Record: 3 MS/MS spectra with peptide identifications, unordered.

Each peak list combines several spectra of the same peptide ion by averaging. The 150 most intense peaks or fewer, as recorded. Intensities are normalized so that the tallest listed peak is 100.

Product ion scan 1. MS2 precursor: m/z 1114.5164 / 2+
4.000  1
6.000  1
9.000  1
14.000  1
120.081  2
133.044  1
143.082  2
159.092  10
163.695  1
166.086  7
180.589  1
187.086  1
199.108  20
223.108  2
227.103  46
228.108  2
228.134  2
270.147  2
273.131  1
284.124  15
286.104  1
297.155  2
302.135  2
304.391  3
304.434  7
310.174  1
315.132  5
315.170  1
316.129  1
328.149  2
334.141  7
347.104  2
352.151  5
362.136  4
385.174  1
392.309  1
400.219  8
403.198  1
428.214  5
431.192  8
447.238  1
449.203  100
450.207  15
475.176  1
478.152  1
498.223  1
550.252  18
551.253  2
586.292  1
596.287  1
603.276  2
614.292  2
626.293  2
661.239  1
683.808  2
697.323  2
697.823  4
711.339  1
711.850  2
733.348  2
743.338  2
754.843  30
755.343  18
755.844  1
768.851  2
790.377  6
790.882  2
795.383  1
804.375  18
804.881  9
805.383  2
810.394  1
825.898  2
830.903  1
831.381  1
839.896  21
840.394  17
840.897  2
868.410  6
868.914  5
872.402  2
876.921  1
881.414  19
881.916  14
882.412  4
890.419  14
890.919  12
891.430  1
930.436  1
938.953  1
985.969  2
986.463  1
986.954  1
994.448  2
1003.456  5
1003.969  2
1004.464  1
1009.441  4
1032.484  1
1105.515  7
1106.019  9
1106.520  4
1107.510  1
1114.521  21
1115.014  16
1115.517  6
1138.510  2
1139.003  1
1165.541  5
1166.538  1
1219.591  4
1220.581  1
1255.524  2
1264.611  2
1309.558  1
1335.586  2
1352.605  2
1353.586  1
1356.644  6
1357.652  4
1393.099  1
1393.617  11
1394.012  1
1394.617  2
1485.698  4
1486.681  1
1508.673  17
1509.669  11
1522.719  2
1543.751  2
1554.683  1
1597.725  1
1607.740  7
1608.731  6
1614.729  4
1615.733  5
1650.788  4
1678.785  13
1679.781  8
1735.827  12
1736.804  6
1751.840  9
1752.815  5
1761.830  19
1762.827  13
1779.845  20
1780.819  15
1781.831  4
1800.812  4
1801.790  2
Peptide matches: {"AADGLWEEHRVEDVATPEGF": 0.99}
Modified residues: none
Organism: Escherichia coli
Fragment assignments: 166.086 [y1], 223.108 [y2], 352.151 [y3], 449.203 [y4], 550.252 [y5], 1219.591 [y11], 1356.644 [y12], 1485.698 [y13], 1614.729 [y14], 1800.812 [y15], 985.969 [y17^2+], 143.082 [b2], 315.132 [b4], 428.214 [b5], 614.292 [b6], 743.338 [b7], 1009.441 [b9], 1165.541 [b10], 1264.611 [b11], 697.323 [b12^2+], 1508.673 [b13], 754.843 [b13^2+], 1607.740 [b14], 804.375 [b14^2+], 1678.785 [b15], 839.896 [b15^2+], 1779.845 [b16], 890.419 [b16^2+], 938.953 [b17^2+], 1003.456 [b18^2+], 334.141 [y3-H2O], 431.192 [y4-H2O], 603.276 [y6-H2O], 1597.725 [y14-NH3], 596.287 [b6-H2O], 795.383 [b14-H2O^2+], 830.903 [b15-H2O^2+], 831.381 [b15-NH3^2+], 1761.830 [b16-H2O], 881.414 [b16-H2O^2+], 930.436 [b17-NH3^2+], 994.448 [b18-H2O^2+], 400.219 [a5], 586.292 [a6], 1650.788 [a15], 1751.840 [a16], 1105.515 [parent-H2O^2+], 1114.521 [parent^2+], 199.108 [internal TP], 227.103 [internal PE], 270.147 [internal ATP], 284.124 [internal PEG], 316.129 [internal WE], 328.149 [internal TPE], 385.174 [internal TPEG], 120.081 [immonium F], 159.092 [immonium W], 228.108 [internal PE isotope], 450.207 [y4 isotope], 551.253 [y5 isotope], 697.823 [b12^2+ isotope], 755.343 [b13^2+ isotope], 755.844 [b13^2+ 2nd isotope], 804.881 [b14^2+ isotope], 805.383 [b14^2+ 2nd isotope], 840.394 [b15^2+ isotope], 840.897 [b15^2+ 2nd isotope], 881.916 [b16-H2O^2+ isotope], 882.412 [b16-H2O^2+ 2nd isotope], 890.919 [b16^2+ isotope], 891.430 [b16^2+ 2nd isotope], 986.463 [y17^2+ isotope], 986.954 [y17^2+ 2nd isotope], 1003.969 [b18^2+ isotope], 1004.464 [b18^2+ 2nd isotope], 1106.019 [parent-H2O^2+ isotope], 1106.520 [parent-H2O^2+ 2nd isotope], 1115.014 [parent^2+ isotope], 1115.517 [parent^2+ 2nd isotope], 1166.538 [b10 isotope], 1220.581 [y11 isotope], 1357.652 [y12 isotope], 1486.681 [y13 isotope], 1509.669 [b13 isotope], 1608.731 [b14 isotope], 1615.733 [y14 isotope], 1679.781 [b15 isotope], 1752.815 [a16 isotope], 1762.827 [b16-H2O isotope], 1801.790 [y15 isotope]

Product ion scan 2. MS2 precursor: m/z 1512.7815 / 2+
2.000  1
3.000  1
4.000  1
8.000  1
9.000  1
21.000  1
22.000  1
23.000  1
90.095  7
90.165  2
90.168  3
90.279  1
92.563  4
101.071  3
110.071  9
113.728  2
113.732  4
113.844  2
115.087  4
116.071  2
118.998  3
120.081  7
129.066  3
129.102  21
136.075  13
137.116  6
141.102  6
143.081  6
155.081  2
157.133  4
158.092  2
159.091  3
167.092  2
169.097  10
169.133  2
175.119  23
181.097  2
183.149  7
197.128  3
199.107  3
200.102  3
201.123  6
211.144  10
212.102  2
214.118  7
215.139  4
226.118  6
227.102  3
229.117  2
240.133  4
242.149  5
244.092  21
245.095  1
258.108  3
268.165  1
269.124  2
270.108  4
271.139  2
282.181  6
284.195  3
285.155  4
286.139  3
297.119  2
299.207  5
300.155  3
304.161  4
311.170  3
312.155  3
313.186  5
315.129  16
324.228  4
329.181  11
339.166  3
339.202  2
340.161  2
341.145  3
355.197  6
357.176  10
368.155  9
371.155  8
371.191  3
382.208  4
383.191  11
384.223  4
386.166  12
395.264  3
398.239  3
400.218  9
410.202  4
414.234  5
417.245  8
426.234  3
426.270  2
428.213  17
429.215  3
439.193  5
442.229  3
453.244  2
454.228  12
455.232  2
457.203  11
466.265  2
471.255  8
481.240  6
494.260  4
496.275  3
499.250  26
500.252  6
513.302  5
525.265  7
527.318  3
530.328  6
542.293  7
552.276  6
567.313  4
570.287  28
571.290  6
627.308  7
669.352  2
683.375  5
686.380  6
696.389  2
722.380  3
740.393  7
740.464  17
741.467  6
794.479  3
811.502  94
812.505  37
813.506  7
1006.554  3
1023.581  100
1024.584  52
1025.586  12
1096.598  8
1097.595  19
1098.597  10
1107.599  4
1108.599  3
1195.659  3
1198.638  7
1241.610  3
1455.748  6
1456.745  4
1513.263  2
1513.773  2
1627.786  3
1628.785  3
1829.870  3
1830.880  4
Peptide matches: {"AGDIAAAIGLKDVTTGDTLCDPDAPIILER": 0.99}
Modified residues: none
Organism: Escherichia coli
Fragment assignments: 175.119 [y1], 304.161 [y2], 417.245 [y3], 530.328 [y4], 740.464 [y6], 811.502 [y7], 1023.581 [y9], 1241.610 [y11], 1455.748 [y13], 1627.786 [y15], 129.066 [b2], 244.092 [b3], 357.176 [b4], 428.213 [b5], 499.250 [b6], 570.287 [b7], 683.375 [b8], 740.393 [b9], 1096.598 [b12], 1195.659 [b13], 158.092 [y1-NH3], 400.218 [y3-NH3], 513.302 [y4-NH3], 794.479 [y7-NH3], 1006.554 [y9-NH3], 339.166 [b4-H2O], 410.202 [b5-H2O], 481.240 [b6-H2O], 552.276 [b7-H2O], 722.380 [b9-H2O], 101.071 [a2], 329.181 [a4], 471.255 [a6], 542.293 [a7], 115.087 [internal AA-CO], 141.102 [internal AP-CO], 143.081 [internal AA], 169.097 [internal AP], 183.149 [internal PI-CO], 197.128 [internal TL-H2O], 201.123 [internal VT], 211.144 [internal PI], 214.118 [internal AAA], 215.139 [internal TL], 229.117 [internal DI], 242.149 [internal AIG], 282.181 [internal API], 284.195 [internal IGL], 286.139 [internal GDI], 299.207 [internal GLK], 300.155 [internal DIA], 313.186 [internal AAIG], 324.228 [internal PII], 371.191 [internal DIAA], 395.264 [internal APII], 414.234 [internal GLKD], 494.260 [internal PDAPI], 245.095 [b3 isotope], 429.215 [b5 isotope], 500.252 [b6 isotope], 571.290 [b7 isotope], 741.467 [y6 isotope], 812.505 [y7 isotope], 813.506 [y7 2nd isotope], 1024.584 [y9 isotope], 1025.586 [y9 2nd isotope], 1456.745 [y13 isotope], 1628.785 [y15 isotope]

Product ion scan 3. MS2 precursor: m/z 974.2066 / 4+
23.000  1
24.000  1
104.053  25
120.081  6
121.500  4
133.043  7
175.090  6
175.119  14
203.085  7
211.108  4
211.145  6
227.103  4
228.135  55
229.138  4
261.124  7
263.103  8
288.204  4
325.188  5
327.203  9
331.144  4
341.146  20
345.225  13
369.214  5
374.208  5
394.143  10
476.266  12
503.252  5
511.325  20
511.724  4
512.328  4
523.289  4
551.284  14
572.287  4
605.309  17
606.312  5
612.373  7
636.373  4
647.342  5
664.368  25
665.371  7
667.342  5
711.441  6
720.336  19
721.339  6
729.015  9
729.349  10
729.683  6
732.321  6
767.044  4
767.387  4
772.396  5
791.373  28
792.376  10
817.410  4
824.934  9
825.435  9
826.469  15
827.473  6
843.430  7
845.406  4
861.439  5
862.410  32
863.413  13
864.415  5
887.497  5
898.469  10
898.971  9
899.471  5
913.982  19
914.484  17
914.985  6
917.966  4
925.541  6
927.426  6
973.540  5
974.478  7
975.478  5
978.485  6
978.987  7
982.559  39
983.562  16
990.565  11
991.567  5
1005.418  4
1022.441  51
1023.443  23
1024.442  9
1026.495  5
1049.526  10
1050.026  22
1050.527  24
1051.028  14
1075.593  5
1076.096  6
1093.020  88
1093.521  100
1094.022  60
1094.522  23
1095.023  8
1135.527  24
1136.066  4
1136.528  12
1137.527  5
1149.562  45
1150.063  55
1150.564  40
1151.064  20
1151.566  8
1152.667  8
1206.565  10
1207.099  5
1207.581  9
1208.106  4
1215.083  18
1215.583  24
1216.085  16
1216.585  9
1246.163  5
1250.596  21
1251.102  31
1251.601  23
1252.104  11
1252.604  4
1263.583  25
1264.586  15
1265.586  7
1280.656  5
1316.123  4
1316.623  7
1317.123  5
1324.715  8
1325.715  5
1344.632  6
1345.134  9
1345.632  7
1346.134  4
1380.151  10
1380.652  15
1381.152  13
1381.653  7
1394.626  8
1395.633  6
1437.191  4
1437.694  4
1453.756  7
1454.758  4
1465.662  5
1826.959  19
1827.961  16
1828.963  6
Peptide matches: {"AMQQILSQSHRPTAVFC(+57.02)GGDIMAMGALC(+57.02)AADEMGLR": 0.99}
Modified residues: carbamidomethylation on C17 and carbamidomethylation on C28
Fragment assignments: 175.119 [y1], 288.204 [y2], 345.225 [y3], 476.266 [y4], 605.309 [y5], 720.336 [y6], 791.373 [y7], 862.410 [y8], 1022.441 [y9], 511.724 [y9^2+], 1135.527 [y10], 1206.565 [y11], 1263.583 [y12], 1394.626 [y13], 1465.662 [y14], 203.085 [b2], 331.144 [b3], 572.287 [b5], 772.396 [b7], 1280.656 [b11], 824.934 [b15^2+], 898.469 [b16^2+], 978.485 [b17^2+], 1093.020 [b20^2+], 729.015 [b20^3+], 1149.562 [b21^2+], 1215.083 [b22^2+], 1250.596 [b23^2+], 1316.123 [b24^2+], 1344.632 [b25^2+], 1380.151 [b26^2+], 1005.418 [y9-NH3], 1026.495 [b19-H2O^2+], 175.090 [a2], 369.214 [internal PTAV], 104.053 [immonium M], 120.081 [immonium F], 133.043 [immonium C(cam)], 606.312 [y5 isotope], 721.339 [y6 isotope], 729.349 [b20^3+ isotope], 729.683 [b20^3+ 2nd isotope], 792.376 [y7 isotope], 825.435 [b15^2+ isotope], 863.413 [y8 isotope], 864.415 [y8 2nd isotope], 898.971 [b16^2+ isotope], 899.471 [b16^2+ 2nd isotope], 978.987 [b17^2+ isotope], 1023.443 [y9 isotope], 1024.442 [y9 2nd isotope], 1093.521 [b20^2+ isotope], 1094.022 [b20^2+ 2nd isotope], 1094.522 [b20^2+ 3rd isotope], 1136.528 [y10 isotope], 1137.527 [y10 2nd isotope], 1150.063 [b21^2+ isotope], 1150.564 [b21^2+ 2nd isotope], 1151.064 [b21^2+ 3rd isotope], 1207.581 [y11 isotope], 1215.583 [b22^2+ isotope], 1216.085 [b22^2+ 2nd isotope], 1216.585 [b22^2+ 3rd isotope], 1251.102 [b23^2+ isotope], 1251.601 [b23^2+ 2nd isotope], 1252.104 [b23^2+ 3rd isotope], 1264.586 [y12 isotope], 1265.586 [y12 2nd isotope], 1316.623 [b24^2+ isotope], 1317.123 [b24^2+ 2nd isotope], 1345.134 [b25^2+ isotope], 1345.632 [b25^2+ 2nd isotope], 1346.134 [b25^2+ 3rd isotope], 1380.652 [b26^2+ isotope], 1381.152 [b26^2+ 2nd isotope], 1381.653 [b26^2+ 3rd isotope], 1395.633 [y13 isotope]

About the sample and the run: The sample was obtained from Escherichia coli. The technique used to fragment the peptides was HCD.